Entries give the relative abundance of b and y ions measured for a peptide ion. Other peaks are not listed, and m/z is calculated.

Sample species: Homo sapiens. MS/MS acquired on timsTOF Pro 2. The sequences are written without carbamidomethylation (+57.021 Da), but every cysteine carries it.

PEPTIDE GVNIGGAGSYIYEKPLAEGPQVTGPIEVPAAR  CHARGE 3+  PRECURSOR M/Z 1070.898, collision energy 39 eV
> 246.156 : 49.0 "y2"
> 271.140 : 50.0 "b3"
> 384.224 : 100.0 "b4"
> 414.246 : 45.8 "y4"
> 441.246 : 10.4 "b5"
> 455.261 : 77.1 "y9(2+)"
> 498.267 : 17.7 "b6"
> 513.314 : 26.0 "y5"
> 569.304 : 53.1 "b7"
> 626.326 : 25.0 "b8"
> 642.357 : 92.7 "y6"
> 667.875 : 41.7 "y13(2+)"
> 696.386 : 36.5 "y14(2+)"
> 713.358 : 15.6 "b9"
> 760.907 : 10.4 "y15(2+)"
> 796.426 : 93.8 "y16(2+)"
> 852.494 : 13.5 "y8"
> 901.494 : 22.9 "y18(2+)"
> 909.515 : 77.1 "y9"
> 910.465 : 26.0 "b18(2+)"
> 938.976 : 31.2 "b19(2+)"
> 965.541 : 29.2 "y19(2+)"
> 989.505 : 46.9 "b11"
> 1010.563 : 31.2 "y10"
> 1030.063 : 25.0 "y20(2+)"
> 1101.066 : 56.2 "b22(2+)"
> 1109.631 : 46.9 "y11"
> 1111.594 : 44.8 "y21(2+)"
> 1151.589 : 55.2 "b23(2+)"
> 1152.568 : 21.9 "b12"
> 1168.136 : 41.7 "y22(2+)"
> 1180.100 : 41.7 "b24(2+)"
> 1249.668 : 22.9 "y23(2+)"
> 1285.168 : 35.4 "b26(2+)"
> 1293.184 : 13.5 "y24(2+)"
> 1321.695 : 62.5 "y25(2+)"
> 1334.743 : 11.5 "y13"
> 1349.690 : 30.2 "b27(2+)"
> 1357.213 : 34.4 "y26(2+)"
> 1385.724 : 62.5 "y27(2+)"
> 1391.764 : 13.5 "y14"
> 1399.224 : 59.4 "b28(2+)"
> 1409.706 : 28.1 "b14"
> 1414.235 : 25.0 "y28(2+)"
> 1470.777 : 26.0 "y29(2+)"
> 1520.807 : 38.5 "y15"
> 1527.798 : 21.9 "y30(2+)"

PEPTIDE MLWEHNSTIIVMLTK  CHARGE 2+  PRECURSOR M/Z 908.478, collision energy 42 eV
> 361.245 : 54.5 "y3"
> 431.211 : 15.1 "b3"
> 492.285 : 34.8 "y4"
> 560.254 : 53.0 "b4"
> 591.353 : 100.0 "y5"
> 811.356 : 18.2 "b6"
> 1112.519 : 45.5 "b9"
> 1385.746 : 15.1 "y12"
> 1455.712 : 71.2 "b12"

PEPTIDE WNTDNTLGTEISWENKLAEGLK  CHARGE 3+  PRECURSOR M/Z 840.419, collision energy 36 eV
> 301.130 : 83.9 "b2"
> 317.218 : 24.7 "y3"
> 402.177 : 7.4 "b3"
> 436.764 : 39.5 "y8(2+)"
> 446.261 : 14.2 "y4"
> 501.285 : 29.0 "y9(2+)"
> 517.204 : 24.7 "b4"
> 517.298 : 27.1 "y5"
> 594.325 : 26.5 "y10(2+)"
> 630.382 : 29.6 "y6"
> 631.247 : 25.3 "b5"
> 637.841 : 28.4 "y11(2+)"
> 694.383 : 20.4 "y12(2+)"
> 732.295 : 6.2 "b6"
> 758.477 : 20.4 "y7"
> 758.904 : 35.8 "y13(2+)"
> 809.428 : 21.0 "y14(2+)"
> 837.938 : 29.6 "y15(2+)"
> 845.379 : 35.8 "b7"
> 872.520 : 20.4 "y8"
> 894.481 : 45.1 "y16(2+)"
> 945.004 : 29.0 "y17(2+)"
> 1001.563 : 13.6 "y9"
> 1002.026 : 25.9 "y18(2+)"
> 1037.497 : 6.2 "b18(2+)"
> 1059.539 : 29.0 "y19(2+)"
> 1102.019 : 7.4 "b19(2+)"
> 1110.063 : 100.0 "y20(2+)"
> 1132.491 : 27.8 "b10"
> 1167.085 : 32.1 "y21(2+)"
> 1187.072 : 47.5 "b21(2+)"
> 1187.642 : 26.5 "y10"
> 1274.674 : 38.3 "y11"
> 1387.758 : 18.5 "y12"
> 1516.801 : 17.3 "y13"
> 1617.848 : 14.2 "y14"

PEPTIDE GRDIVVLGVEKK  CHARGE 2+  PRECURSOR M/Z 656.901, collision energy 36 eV
> 275.208 : 28.4 "y2"
> 329.157 : 77.8 "b3"
> 404.250 : 27.1 "y3"
> 442.241 : 28.4 "b4"
> 503.319 : 16.1 "y4"
> 541.309 : 12.3 "b5"
> 560.340 : 100.0 "y5"
> 640.378 : 67.9 "b6"
> 673.424 : 55.6 "y6"
> 753.462 : 56.8 "b7"
> 772.493 : 35.8 "y7"
> 810.483 : 32.1 "b8"
> 909.552 : 61.7 "b9"
> 1038.594 : 49.4 "b10"
> 1099.672 : 24.7 "y10"
> 1166.689 : 16.1 "b11"

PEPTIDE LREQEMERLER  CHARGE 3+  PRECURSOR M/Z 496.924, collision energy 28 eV
> 287.177 : 63.4 "y4(2+)"
> 417.219 : 53.5 "y6(2+)"
> 417.246 : 68.3 "y3"
> 527.294 : 74.3 "b4"
> 536.764 : 65.3 "b8(2+)"
> 593.306 : 100.0 "b9(2+)"
> 610.290 : 52.5 "y9(2+)"
> 656.336 : 68.3 "b5"
> 657.827 : 31.7 "b10(2+)"
> 787.377 : 75.2 "b6"
> 916.419 : 44.6 "b7"

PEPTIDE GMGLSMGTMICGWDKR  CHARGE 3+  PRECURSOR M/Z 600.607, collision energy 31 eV
> 246.091 : 74.4 "b3"
> 303.214 : 61.0 "y2"
> 359.175 : 25.6 "b4"
> 411.190 : 14.6 "y6(2+)"
> 446.207 : 52.4 "b5"
> 467.732 : 78.0 "y7(2+)"
> 533.252 : 29.3 "y8(2+)"
> 583.776 : 26.8 "y9(2+)"
> 612.287 : 48.8 "y10(2+)"
> 661.342 : 46.3 "y5"
> 677.807 : 45.1 "y11(2+)"
> 721.323 : 90.2 "y12(2+)"
> 777.865 : 82.9 "y13(2+)"
> 806.376 : 13.4 "y14(2+)"
> 821.372 : 75.6 "y6"
> 934.456 : 86.6 "y7"
> 1065.497 : 30.5 "y8"
> 1223.566 : 100.0 "y10"

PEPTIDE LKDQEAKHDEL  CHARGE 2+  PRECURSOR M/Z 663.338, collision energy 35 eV
> 242.186 : 21.3 "b2"
> 357.213 : 55.9 "b3"
> 513.230 : 100.0 "y4"
> 614.314 : 53.6 "b5"
> 641.325 : 18.1 "y5"
> 712.362 : 18.1 "y6"
> 813.446 : 7.9 "b7"
> 969.464 : 7.9 "y8"
> 1065.532 : 25.2 "b9"
> 1084.491 : 19.7 "y9"

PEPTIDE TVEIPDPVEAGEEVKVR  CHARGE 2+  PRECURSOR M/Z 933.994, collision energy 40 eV
> 330.166 : 70.8 "b3"
> 402.282 : 100.0 "y3"
> 443.250 : 67.7 "b4"
> 540.303 : 44.8 "b5"
> 655.330 : 24.0 "b6"
> 816.457 : 40.6 "y7"
> 887.495 : 13.5 "y8"
> 980.494 : 15.6 "b9"
> 1016.537 : 10.4 "y9"
> 1212.658 : 63.5 "y11"
> 1327.685 : 22.9 "y12"
> 1424.738 : 90.6 "y13"
> 1537.822 : 42.7 "y14"